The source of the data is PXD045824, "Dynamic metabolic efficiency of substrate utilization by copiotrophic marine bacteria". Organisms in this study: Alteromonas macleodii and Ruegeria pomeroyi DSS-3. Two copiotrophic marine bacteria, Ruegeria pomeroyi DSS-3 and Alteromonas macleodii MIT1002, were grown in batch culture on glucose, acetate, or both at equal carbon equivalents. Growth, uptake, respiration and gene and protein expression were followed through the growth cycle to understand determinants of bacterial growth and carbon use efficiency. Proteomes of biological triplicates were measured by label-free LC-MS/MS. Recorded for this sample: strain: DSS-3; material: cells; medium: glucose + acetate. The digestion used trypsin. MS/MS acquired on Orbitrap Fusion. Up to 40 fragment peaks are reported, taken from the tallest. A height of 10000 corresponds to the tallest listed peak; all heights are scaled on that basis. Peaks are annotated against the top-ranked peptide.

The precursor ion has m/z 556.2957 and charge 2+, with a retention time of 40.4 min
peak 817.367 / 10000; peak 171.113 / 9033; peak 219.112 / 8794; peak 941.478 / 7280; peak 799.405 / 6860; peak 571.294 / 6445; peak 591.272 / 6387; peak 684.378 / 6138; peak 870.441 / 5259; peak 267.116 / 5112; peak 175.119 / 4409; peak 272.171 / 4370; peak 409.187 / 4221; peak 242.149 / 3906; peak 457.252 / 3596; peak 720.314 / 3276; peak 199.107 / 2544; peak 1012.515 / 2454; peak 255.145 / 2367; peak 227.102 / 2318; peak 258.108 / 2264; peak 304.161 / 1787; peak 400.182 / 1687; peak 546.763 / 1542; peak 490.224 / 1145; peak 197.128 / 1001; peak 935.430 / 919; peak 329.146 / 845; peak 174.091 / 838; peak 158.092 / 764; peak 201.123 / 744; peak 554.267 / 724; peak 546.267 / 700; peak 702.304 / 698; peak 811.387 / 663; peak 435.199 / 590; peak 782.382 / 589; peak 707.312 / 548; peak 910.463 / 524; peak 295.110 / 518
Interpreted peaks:
| m/z | ion |
|---|---|
| 171.113 | b2 |
| 941.478 | y9 |
| 799.405 | y7 |
| 571.294 | y5 |
| 684.378 | y6 |
| 870.441 | y8 |
| 175.119 | y1 |
| 272.171 | y2 |
| 242.149 | b3 |
| 457.252 | y4 |
| 1012.515 | y10 |
| 255.145 | y2-NH3 |
| 258.108 | int AAD |
| 400.182 | int DLNG |
| 329.146 | int AAAD |
| 158.092 | y1-NH3 |
| 554.267 | y5-NH3 |
| 782.382 | y7-NH3 |
Match: VAAADLNGQPR [99%]
Modified residues: none; Chemical formula: C46H78N16O16; Calculated mass: 1110.5782 Da; Mass error: -1.2 ppm; Explained intensity: 56%; Bond coverage: 9 of 10; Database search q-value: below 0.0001; Protein match: Glutamine synthetase family protein (SPO1302, Q5LTW0); Location: 18-28; Measured neutral mass: 1110.577 Da; Residues whose order the peaks leave open: G8-Q9
Probably co-isolated: YMPETGEER (2+, m/z 556.24): b2 295.110, y2 304.161, y4 490.224, y5 591.272, y6 720.314, y7 817.367